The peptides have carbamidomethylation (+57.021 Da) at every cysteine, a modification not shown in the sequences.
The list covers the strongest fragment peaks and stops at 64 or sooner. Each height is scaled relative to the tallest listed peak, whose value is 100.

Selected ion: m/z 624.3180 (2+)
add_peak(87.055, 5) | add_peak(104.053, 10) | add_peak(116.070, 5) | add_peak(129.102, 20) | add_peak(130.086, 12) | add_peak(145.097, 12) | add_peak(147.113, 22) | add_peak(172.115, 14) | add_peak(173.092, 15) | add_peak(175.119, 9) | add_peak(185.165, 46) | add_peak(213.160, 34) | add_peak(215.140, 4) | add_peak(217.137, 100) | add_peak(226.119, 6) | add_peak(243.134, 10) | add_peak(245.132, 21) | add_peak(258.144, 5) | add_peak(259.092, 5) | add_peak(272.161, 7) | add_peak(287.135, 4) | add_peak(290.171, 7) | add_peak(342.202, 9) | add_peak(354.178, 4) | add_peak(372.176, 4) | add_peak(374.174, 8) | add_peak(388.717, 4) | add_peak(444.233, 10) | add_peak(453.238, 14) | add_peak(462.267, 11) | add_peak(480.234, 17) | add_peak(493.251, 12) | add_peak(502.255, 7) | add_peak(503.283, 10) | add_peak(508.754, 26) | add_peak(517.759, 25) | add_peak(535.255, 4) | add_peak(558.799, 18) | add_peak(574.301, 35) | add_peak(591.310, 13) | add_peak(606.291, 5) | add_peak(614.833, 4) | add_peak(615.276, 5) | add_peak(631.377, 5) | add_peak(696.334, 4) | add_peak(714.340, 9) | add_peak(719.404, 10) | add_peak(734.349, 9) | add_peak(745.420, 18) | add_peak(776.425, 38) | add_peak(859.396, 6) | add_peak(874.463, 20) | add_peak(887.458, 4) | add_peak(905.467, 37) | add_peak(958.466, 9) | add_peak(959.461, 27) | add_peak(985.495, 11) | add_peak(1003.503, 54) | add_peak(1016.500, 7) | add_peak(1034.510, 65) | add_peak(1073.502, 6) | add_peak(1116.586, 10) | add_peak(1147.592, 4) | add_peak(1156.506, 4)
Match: MIEENKNLEK (firm, 99%)
PTMs: none | Chemical formula: C52H90N14O19S | Calculated mass: 1246.6227 Da | Mass error: -1.0 ppm | Share of listed intensity explained: 39% | Source protein: non-specific protein-tyrosine kinase (CTM62_08685, A0A2D3L882) | Location: 1-10 | Taxon: Prevotella intermedia | Neutral mass: 1246.621 Da | Order not fixed by the main ion series: L8-E9
Marked peaks: 147.113 y1, 503.283 y4, 631.377 y5, 745.420 y6, 874.463 y7, 1003.503 y8, 502.255 y8++, 1116.586 y9, 558.799 y9++, 245.132 b2, 374.174 b3, 859.396 b7, 129.102 y1-H2O, 130.086 y1-NH3, 258.144 y2-H2O, 985.495 y8-H2O, 493.251 y8-H2O++, 217.137 a2, 372.176 internal IEE, 87.055 Imm-N, 104.053 Imm-M
Probably mixed in: TANPQQAEQMK [z=2] - 173.092 b2, 287.135 b3, 535.255 y4, 606.291 y5, 734.349 y6, 959.461 y8, 1073.502 y9

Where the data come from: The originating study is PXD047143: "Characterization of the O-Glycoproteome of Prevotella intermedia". This one is from Prevotella intermedia ATCC 25611 = DSM 20706. Recorded for this sample: strain: ATCC 25611. For digestion, trypsin was used. The mass spectrometer used for acquisition was Orbitrap Fusion Lumos.